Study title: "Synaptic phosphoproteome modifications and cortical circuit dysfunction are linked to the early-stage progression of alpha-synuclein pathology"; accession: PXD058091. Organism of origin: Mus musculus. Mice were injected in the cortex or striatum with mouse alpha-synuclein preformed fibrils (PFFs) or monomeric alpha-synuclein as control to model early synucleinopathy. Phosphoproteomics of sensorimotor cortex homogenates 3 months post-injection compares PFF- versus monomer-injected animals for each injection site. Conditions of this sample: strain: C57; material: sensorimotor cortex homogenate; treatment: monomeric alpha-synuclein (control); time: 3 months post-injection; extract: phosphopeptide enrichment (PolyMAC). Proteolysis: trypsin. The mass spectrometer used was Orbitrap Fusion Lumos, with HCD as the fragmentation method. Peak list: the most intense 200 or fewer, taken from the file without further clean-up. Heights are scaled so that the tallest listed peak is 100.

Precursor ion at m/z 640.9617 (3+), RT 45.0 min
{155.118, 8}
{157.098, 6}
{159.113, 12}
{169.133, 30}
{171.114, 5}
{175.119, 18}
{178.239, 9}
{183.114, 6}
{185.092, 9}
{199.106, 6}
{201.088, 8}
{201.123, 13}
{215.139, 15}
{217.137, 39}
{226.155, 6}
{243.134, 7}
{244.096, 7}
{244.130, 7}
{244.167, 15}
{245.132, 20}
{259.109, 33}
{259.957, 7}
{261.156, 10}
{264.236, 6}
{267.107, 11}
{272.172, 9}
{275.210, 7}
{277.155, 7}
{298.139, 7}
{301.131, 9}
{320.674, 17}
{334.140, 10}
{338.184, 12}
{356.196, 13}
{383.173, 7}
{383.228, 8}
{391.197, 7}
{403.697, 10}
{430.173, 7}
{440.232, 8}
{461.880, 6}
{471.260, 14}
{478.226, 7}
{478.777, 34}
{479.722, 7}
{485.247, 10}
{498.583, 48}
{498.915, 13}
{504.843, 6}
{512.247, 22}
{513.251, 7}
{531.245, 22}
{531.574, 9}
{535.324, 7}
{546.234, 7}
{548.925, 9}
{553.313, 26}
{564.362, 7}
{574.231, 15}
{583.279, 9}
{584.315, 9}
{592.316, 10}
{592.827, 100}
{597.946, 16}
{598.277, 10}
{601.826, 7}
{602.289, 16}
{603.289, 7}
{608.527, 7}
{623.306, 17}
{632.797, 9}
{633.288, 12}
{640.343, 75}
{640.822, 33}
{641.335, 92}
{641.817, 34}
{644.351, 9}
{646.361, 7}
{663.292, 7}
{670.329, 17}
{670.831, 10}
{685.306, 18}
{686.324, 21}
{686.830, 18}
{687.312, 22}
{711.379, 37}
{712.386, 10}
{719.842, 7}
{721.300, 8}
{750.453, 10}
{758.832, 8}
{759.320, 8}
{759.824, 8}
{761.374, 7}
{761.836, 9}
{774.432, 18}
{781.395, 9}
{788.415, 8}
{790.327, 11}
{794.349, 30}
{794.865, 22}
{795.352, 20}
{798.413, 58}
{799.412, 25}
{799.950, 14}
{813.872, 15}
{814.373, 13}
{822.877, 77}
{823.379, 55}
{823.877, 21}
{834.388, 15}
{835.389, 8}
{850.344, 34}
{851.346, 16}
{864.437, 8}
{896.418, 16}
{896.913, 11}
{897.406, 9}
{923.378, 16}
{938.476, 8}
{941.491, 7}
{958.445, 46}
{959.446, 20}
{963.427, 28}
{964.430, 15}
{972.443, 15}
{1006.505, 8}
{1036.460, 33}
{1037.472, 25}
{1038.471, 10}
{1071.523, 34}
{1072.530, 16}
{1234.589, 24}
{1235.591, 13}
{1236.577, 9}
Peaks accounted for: 553.313 y4; 277.155 y4 2+; 320.674 y5 2+ +S; 711.379 y6 +A; 356.196 y6 2+; 798.413 y7 +S; 958.445 y8 +C(+57.02); 479.722 y8 2+; 1071.523 y9 +L; 1234.589 y10 +Y; 686.324 y11 2+ +H; 794.349 y13 2+ +SE; 822.877 y14 2+ +G; 548.925 y14 3+; 896.418 y15 2+ +F; 597.946 y15 3+; 334.140 b3 +(+42.01)-SFG; 850.344 b7; 963.427 b8 +L; 623.306 y5-NH3; 781.395 y7-NH3; 391.197 y7-NH3 2+; 813.872 y14-H2O 2+; 259.109 b2-H2O; 430.173 internal EHY; 598.277 y15 3+ M+1; 686.830 y11 2+ M+1; 712.386 y6 M+1; 799.412 y7 M+1; 814.373 y14-H2O 2+ M+1; 823.379 y14 2+ M+1; 823.877 y14 2+ M+2; 851.346 b7 M+1; 896.913 y15 2+ M+1; 959.446 y8 M+1; 964.430 b8 M+1; 1072.530 y9 M+1; 1235.591 y10 M+1
Putative peptide: (+42.01)-SFGSEHYLC(+57.02)SASSYRK
Estimated probability: 0.90
Next best: n/a
PTMs: acetylation on the N-terminus and carbamidomethylation on C9
Formula: C83H121N23O28S
Mass error: +8.4 ppm
Bond coverage: 11 of 15
Protein: Alpha-internexin (Ina, P46660)
Precursor neutral mass: 1919.863 Da
Stretches of unproven order: S4-E5, S13-K16